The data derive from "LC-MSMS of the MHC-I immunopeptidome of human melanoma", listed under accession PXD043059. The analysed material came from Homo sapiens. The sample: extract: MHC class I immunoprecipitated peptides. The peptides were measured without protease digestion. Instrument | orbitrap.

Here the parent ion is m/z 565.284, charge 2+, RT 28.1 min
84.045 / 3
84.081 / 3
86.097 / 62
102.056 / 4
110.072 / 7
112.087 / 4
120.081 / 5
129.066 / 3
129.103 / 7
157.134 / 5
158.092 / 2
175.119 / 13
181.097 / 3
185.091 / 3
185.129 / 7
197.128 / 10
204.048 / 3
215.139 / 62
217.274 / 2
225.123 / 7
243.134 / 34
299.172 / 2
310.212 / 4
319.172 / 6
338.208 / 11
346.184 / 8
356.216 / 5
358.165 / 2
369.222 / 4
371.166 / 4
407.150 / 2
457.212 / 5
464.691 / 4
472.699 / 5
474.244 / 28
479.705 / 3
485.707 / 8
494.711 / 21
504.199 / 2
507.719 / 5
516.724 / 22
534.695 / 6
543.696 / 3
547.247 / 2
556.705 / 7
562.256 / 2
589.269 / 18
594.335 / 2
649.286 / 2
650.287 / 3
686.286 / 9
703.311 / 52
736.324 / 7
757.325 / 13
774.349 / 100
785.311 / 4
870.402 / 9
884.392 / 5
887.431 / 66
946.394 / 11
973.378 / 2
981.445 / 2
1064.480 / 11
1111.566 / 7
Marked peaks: 175.119 y1 +R | 346.184 y3 +GN | 474.244 y4 +Q | 589.269 y5 +D | 703.311 y6 +N | 774.349 y7 +A | 887.431 y8 +I | 243.134 b2 +EI | 356.216 b3 +I | 158.092 y1-17 | 457.212 y4-17 | 686.286 y6-17 | 757.325 y7-17 | 870.402 y8-17 | 225.123 b2-18 | 338.208 b3-18 | 102.056 a1 | 215.139 a2 | 157.134 int IA-28 | 185.129 int IA | 299.172 int IAN | 84.045 immonium E-18 | 86.097 immonium L/I | 112.087 immonium R-17
ID: EIIANDQGNR
Certainty: possible, 55%
Other contenders: EILANDQGNR (possible, 40%)
The sequence fits with Ile and with Leu.